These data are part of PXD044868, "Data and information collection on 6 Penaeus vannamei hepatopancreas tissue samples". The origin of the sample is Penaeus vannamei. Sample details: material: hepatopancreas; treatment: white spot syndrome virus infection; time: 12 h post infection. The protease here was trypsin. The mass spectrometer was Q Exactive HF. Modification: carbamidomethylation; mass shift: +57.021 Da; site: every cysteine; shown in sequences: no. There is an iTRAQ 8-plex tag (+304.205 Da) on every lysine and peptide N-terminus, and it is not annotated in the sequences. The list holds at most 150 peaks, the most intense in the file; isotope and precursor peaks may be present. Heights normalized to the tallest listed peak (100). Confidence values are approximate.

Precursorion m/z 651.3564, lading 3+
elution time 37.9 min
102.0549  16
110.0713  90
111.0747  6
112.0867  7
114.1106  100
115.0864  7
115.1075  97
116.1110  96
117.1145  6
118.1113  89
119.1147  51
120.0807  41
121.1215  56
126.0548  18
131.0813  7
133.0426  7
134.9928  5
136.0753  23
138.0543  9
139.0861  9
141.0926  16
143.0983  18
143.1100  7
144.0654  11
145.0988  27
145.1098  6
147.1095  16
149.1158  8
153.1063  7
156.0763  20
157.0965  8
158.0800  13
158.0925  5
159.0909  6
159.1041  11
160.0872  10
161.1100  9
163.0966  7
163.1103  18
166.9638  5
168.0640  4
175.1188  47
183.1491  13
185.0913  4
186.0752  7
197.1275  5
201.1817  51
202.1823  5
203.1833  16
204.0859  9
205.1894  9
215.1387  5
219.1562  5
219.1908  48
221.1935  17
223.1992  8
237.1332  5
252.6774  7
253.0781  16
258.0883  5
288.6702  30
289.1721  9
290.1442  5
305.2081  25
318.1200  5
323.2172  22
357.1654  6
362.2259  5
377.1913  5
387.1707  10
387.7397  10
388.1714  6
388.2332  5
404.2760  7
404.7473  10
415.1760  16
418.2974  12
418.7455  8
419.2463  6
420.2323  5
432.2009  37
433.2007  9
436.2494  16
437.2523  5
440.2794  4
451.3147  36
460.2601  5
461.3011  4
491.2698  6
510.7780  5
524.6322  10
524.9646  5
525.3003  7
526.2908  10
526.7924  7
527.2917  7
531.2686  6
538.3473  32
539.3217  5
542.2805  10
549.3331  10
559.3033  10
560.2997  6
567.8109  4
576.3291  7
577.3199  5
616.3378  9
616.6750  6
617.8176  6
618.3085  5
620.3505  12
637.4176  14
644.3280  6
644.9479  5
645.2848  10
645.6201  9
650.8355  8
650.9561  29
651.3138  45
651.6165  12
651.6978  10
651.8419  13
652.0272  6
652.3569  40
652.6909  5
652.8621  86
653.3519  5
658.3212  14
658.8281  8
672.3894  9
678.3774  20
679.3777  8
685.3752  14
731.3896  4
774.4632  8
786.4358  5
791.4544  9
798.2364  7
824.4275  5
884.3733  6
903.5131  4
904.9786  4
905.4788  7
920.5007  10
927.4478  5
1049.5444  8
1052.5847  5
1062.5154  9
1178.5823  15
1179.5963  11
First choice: MLEIEEEHVKS (prob. 99%)
Mods: only the fixed ones | Formula: C71[13C]14H142N20[15N]2O27S | Cleavages seen: 9 of 10 | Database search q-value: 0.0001 | Source protein: T-complex protein 1 subunit gamma (C7M84_004987, A0A3R7MH58) | Specificity: one end was not made by the enzyme
Fragment ions: 102.0549: E immonium, 110.0713: H immonium, 111.0747: H immonium 13C, 114.1106: tag reporter, 115.1075: tag reporter, 116.1110: tag reporter, 117.1145: tag reporter, 118.1113: tag reporter, 119.1147: tag reporter, 121.1215: tag reporter, 305.2081: tag ion, 387.7397: y4++, 436.2494: b1+, 437.2523: b1+ 13C, 538.3473: y2+, 549.3331: b2+, 637.4176: y3+, 658.3212: b8++, 658.8281: b8++ 13C, 678.3774: b3+, 679.3777: b3+ 13C, 774.4632: y4+, 791.4544: b4+, 903.5131: y5+, 920.5007: b5+, 1049.5444: b6+, 1178.5823: b7+